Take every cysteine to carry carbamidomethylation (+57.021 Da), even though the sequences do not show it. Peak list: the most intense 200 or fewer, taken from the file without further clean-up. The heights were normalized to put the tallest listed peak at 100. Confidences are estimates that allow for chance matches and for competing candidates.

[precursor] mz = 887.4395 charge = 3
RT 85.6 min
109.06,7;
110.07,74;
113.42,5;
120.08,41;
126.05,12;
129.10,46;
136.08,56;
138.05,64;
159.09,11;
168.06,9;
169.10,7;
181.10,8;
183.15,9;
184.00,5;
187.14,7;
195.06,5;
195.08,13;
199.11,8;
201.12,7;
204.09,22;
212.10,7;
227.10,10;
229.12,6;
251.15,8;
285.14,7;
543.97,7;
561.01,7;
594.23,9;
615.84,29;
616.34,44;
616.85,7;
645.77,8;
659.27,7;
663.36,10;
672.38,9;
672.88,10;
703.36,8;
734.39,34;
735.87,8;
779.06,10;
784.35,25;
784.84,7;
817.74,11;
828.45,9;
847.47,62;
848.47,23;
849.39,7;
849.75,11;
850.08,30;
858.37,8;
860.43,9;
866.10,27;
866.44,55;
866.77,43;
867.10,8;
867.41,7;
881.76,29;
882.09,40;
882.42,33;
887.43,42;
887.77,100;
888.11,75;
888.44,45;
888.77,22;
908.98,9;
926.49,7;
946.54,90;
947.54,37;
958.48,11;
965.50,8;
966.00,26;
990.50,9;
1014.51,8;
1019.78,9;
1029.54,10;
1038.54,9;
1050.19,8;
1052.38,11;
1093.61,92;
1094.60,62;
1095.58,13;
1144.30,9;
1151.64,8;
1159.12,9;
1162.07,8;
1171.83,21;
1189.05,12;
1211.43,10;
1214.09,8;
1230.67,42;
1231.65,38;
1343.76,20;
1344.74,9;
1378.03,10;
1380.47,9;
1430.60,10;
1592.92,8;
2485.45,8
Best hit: NPDM(ox)EKDCPTIIHFVLANINFR, 0.90
Elemental formula: C117H182N32O35S2
Calculated mass: 2659.2887 Da
Precursor error: +3.0 ppm
Matched intensity: 58%
Protein: Cytosolic phospholipase A2 (PLA2G4A, P47712)
Position in protein: 627-648
Order not fixed by the main ion series: N1-P2, D3-E5, D7-I11, N18-R22
Interpreted peaks:
* 663.36 = y5+
* 734.39 = y6+ +A
* 847.47 = y7+ +L
* 946.54 = y8+ +V
* 1093.61 = y9+ +F
* 1230.67 = y10+ +H
* 615.84 = y10++
* 1343.76 = y11+ +I
* 672.38 = y11++
* 965.50 = y16++
* 1029.54 = y17++ +K
* 212.10 = b2+ +NP
* 659.27 = b11++
* 1430.60 = b12+ +I
* 784.35 = b13++ +H
* 195.08 = b2-NH3+
* 594.23 = b10-NH3++
* 866.10 = precursor-CH4SO+++
* 881.76 = precursor-NH3+++
* 887.43 = precursor+++
* 181.10 = int PT-H2O
* 199.11 = int PT
* 251.15 = int IH
* 285.14 = int HF
* 110.07 = imm(H)
* 120.08 = imm(F)
* 616.34 = y10++ 13C
* 616.85 = y10++ 13C2
* 672.88 = y11++ 13C
* 784.84 = b13++ 13C
* 848.47 = y7+ 13C
* 866.44 = precursor-CH4SO+++ 13C
* 866.77 = precursor-CH4SO+++ 13C2
* 867.10 = precursor-CH4SO+++ 13C3
* 882.09 = precursor-NH3+++ 13C
* 887.77 = precursor+++ 13C
* 888.11 = precursor+++ 13C2
* 888.44 = precursor+++ 13C3

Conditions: The material is from Homo sapiens. Conditions of this sample: extract: diGly (K-epsilon-GG) ubiquitin remnant enrichment; method: triplex SILAC (light/medium/heavy), basic reversed-phase fractionation, Q Exactive; silac mix: light lenalidomide 1 uM, medium lenalidomide 0.1 uM, heavy DMSO; fraction: 4. Digested with trypsin. Fragmentation type: HCD.